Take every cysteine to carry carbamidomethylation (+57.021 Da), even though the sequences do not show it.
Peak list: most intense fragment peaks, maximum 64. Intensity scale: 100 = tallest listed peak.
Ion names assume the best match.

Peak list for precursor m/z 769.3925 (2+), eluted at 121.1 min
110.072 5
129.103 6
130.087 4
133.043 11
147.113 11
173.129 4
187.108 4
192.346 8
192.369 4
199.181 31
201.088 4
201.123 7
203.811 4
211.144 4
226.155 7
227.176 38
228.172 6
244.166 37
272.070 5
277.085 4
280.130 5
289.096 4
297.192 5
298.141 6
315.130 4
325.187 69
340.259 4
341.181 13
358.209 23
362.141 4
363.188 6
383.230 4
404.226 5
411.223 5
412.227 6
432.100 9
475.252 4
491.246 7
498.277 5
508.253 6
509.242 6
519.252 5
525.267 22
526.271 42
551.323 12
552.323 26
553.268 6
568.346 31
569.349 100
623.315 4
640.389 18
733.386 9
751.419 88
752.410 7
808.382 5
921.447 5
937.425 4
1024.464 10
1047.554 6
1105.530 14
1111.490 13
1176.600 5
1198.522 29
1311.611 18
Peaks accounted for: 227.176 b2, 199.181 a2, 1198.522 y10, 1311.611 y11, 1111.490 y9, 147.113 y1, 1024.464 y8, 491.246 y4, 129.103 y1-H2O, 363.188 y3, 808.382 y6, 340.259 b3, 937.425 y7, 130.087 y1-NH3
Top hit: LLLSSSEW(diox)VQSEK
How sure: highly likely, 90%
Modifications: dioxidation on W8 | Calculated mass: 1536.7672 Da | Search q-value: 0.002 | From protein: Malonyl-CoA decarboxylase, mitochondrial (MLYCD, O95822) | Position in protein: 377-389 | Measured neutral mass: 1536.770 Da

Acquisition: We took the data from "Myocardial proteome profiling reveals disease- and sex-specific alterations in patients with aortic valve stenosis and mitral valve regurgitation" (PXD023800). Organism: Homo sapiens. Left ventricular myocardial biopsies from patients with aortic valve stenosis, mitral valve regurgitation and healthy donor hearts were profiled by label-free proteomics to find disease- and sex-specific protein changes. Individual samples were measured on an Orbitrap Fusion, and a pooled reference peptide mix from all groups was measured on a Q Exactive HF-X. Sample details: run type: pooled QC; method: Q Exactive HF-X, label-free data-dependent acquisition, unfractionated. The protease here was trypsin. Fragmentation technique: HCD.